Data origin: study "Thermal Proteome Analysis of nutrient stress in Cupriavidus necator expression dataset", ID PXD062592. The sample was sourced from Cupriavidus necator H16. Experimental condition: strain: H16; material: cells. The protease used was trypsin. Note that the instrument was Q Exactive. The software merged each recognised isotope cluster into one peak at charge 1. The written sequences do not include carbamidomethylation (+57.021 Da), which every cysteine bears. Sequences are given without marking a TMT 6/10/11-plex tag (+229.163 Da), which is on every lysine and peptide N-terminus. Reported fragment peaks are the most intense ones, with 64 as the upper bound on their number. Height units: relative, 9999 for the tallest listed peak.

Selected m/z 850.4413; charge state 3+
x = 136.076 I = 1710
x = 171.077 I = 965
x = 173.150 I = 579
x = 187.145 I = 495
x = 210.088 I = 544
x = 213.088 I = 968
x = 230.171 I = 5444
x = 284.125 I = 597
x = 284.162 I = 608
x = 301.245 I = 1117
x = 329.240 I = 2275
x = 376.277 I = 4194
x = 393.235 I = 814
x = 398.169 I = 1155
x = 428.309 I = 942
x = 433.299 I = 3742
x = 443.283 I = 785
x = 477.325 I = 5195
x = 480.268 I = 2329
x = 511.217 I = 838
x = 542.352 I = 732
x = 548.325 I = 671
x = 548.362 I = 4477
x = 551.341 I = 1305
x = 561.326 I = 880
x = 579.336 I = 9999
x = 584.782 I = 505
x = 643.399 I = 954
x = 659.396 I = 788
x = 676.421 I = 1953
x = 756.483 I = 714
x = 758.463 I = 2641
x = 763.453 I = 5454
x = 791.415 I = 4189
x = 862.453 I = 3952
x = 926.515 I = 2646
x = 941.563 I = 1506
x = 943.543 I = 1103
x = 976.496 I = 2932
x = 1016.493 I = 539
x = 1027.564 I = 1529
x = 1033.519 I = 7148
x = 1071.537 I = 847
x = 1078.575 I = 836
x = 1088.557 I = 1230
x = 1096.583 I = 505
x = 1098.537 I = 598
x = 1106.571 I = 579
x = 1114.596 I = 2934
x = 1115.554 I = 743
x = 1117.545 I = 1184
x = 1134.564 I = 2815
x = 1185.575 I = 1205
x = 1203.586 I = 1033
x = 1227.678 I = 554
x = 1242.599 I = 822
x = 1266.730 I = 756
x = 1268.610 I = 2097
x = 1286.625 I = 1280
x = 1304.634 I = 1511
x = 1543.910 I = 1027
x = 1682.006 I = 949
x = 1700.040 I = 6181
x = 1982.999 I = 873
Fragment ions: y1 +K (376.277) | y2 +T (477.325) | y3 +A (548.362) | y4 +Q (676.421) | y5 +S (763.453) | y6 +Y (926.515) | y7 +T (1027.564) | y8 +S (1114.596) | y9 +L (1227.678) | b1 +Y (393.235) | b2 +S (480.268) | b3 +V (579.336) | b5 +PD (791.415) | b6 +A (862.453) | b7 +N (976.496) | b8 +G (1033.519) | b9 +T (1134.564) | y4-17 (659.396) | y8-18 (1096.583) | b3-18 (561.326) | b8-17 (1016.493) | b9-17 (1117.545) | b10-18 (1203.586) | b11-18 (1304.634) | a3 (551.341) | a9 (1106.571) | int. PD (213.088) | int. PDA (284.125) | int. SVP (284.162) | int. PDAN (398.169) | immonium Y (136.076) | cleaved tag (230.171)
Possible sequences:
1) YSVPDANGTSTLSTYSQATK (0.99)
PTMs: only the fixed ones; Formula: C105[13C]8H179N25[15N]2O39; Theoretical neutral mass: 2548.3063 Da; Cleavages seen: 17 of 19; Observed mass: 2548.302 Da; Residues the ladder does not order: P4-D5, S10-T11